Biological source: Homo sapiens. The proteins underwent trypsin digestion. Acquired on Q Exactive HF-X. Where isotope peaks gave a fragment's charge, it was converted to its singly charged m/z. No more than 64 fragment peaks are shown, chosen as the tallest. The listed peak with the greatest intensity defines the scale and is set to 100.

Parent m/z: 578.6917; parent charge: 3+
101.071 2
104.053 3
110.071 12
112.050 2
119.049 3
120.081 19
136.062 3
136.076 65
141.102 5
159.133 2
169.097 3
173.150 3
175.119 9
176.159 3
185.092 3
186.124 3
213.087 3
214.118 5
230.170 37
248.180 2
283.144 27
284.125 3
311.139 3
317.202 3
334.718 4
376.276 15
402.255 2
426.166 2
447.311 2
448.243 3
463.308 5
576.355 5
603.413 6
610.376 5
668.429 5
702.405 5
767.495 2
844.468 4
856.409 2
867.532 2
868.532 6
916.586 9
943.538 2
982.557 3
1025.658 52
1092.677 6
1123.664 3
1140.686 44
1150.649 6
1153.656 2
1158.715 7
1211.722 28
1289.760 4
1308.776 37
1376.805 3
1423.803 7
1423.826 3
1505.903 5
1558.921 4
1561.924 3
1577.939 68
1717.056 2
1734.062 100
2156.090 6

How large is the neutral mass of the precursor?
First m/z − 1.00728, then × 3: 1733.053 Da.

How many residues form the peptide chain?
Residue count: 9.

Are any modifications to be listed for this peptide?
Modified: yes (a TMT 6/10/11-plex tag on the N-terminus, a TMT 6/10/11-plex tag on K3 and a TMT 6/10/11-plex tag on K9).

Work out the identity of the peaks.
| m/z | ion |
|---|---|
| 376.276 | y1 +K(tmt) |
| 576.355 | y3 +AE |
| 317.202 | b1 +(tmt)-S |
| 916.586 | b4 +LK(tmt)E |
| 1158.715 | b6 +LE |
| 867.532 | parent++ |
| 1734.062 | parent |
| 230.170 | cleaved tag |

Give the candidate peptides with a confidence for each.
(tmt)-SLK(tmt)ELEAEK(tmt)
ID confidence: fairly confident

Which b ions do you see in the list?
b1, b4 and b6.

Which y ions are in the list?
y1 and y3.

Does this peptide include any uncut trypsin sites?
1, C-terminal to K3.